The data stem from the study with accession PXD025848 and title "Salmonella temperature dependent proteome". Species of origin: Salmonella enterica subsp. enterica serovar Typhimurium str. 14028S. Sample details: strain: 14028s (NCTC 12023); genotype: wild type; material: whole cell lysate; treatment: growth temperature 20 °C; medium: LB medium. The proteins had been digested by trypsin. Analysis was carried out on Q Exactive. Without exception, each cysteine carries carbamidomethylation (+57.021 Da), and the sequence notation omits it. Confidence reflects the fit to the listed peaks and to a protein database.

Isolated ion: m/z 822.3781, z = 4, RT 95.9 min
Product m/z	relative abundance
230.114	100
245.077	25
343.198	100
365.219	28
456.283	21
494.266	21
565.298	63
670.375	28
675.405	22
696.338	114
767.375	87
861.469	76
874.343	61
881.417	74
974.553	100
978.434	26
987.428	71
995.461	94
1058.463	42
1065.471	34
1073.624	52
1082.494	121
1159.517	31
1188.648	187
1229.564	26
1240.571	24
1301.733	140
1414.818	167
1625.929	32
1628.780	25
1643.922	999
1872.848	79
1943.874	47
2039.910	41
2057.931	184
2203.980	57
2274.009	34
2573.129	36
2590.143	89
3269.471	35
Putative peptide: DEADEKDAIATVNKQEDANFSNNAMAEAFK (0.99)
Formula: C137H212N38O54S | Calculated mass: 3285.4732 Da | Mass error: +3.1 ppm | Order taken from the database: D1-E2, A3-A8, V12-Q15, E16-D17, A28-K30
Fragment assignments:
ion	m/z
b2	245.077
y3	365.219
y4	494.266
y5	565.298
y6	696.338
y7	767.375
b8	874.343
y8	881.417
y9-NH3	978.434
b9	987.428
y9	995.461
b10	1058.463
y10-NH3	1065.471
y10	1082.494
b11	1159.517
y11	1229.564
b12-H2O	1240.571
b15	1628.780
b17	1872.848
b18	1943.874
b19-H2O	2039.910
b19	2057.931
b21-H2O	2274.009
b24-H2O	2573.129
Probable second peptide in the scan: TQLIDVIADKAELSK/2 at m/z 822.47, with b2 230.114, b3 343.198, b4 456.283, b6 670.375, y6 675.405, y8 861.469, y9 974.553, y10 1073.624, y11 1188.648, y12 1301.733, y13 1414.818